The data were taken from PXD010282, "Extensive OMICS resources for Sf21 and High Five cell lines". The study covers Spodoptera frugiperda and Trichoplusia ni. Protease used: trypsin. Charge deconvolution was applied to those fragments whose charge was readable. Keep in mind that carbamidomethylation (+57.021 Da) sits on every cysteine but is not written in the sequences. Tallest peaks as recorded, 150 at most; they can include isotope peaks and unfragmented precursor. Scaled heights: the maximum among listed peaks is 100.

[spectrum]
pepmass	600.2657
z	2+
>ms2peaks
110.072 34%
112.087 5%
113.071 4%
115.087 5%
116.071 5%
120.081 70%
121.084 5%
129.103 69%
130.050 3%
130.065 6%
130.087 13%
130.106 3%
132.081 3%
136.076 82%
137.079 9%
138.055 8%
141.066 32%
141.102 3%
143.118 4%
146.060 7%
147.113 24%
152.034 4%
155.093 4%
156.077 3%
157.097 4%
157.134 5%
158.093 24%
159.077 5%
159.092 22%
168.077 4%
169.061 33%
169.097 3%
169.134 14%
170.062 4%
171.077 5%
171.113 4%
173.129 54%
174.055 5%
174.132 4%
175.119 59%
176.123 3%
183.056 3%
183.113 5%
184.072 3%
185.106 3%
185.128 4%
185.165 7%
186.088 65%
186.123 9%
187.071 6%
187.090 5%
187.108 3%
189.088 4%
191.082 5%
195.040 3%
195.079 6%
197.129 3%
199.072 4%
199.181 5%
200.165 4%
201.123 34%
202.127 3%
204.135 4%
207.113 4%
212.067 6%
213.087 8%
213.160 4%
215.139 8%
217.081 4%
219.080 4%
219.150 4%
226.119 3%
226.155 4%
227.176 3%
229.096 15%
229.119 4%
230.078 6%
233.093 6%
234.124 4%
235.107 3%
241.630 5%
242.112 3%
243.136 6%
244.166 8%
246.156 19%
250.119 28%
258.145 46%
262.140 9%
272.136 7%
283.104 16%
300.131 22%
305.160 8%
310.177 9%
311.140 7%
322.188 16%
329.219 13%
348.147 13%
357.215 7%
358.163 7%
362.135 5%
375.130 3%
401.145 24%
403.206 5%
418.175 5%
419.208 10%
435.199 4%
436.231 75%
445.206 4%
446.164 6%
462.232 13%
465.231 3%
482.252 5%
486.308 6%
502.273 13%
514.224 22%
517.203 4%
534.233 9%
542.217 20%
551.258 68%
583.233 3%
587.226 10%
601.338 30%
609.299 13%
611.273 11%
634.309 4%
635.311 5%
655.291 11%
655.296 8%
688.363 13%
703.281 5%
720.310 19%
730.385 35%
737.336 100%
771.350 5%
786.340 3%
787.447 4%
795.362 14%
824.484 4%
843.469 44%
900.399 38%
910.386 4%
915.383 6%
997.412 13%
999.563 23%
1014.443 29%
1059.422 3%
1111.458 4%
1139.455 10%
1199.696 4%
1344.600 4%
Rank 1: ANNYWDNFR
Probability: 0.99
Also possible: nothing close
Elemental formula: C54H70N16O16
Monoisotopic mass: 1198.5156 Da
Precursor error: +1.1 ppm
Backbone bonds with an ion: 7 of 8
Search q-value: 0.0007
Stretches of unproven order: A1-N2
Fragment ions:
112.087	immonium R-NH3
120.081	immonium F
121.084	immonium F isotope
136.076	immonium Y
137.079	immonium Y isotope
158.093	a2
159.092	immonium W
168.077	b2-H2O
169.061	b2-NH3
170.062	b2-NH3 isotope
175.119	y1
176.123	y1 isotope
186.088	b2
187.090	b2 isotope
230.078	internal DN
272.136	a3
283.104	b3-NH3
300.131	b3
305.160	y2-NH3
322.188	y2
419.208	y3-NH3
436.231	y3
446.164	b4-NH3
534.233	y4-NH3
551.258	y4
720.310	y5-NH3
737.336	y5
900.399	y6
997.412	y7-NH3
1014.443	y7
1111.458	y8-NH3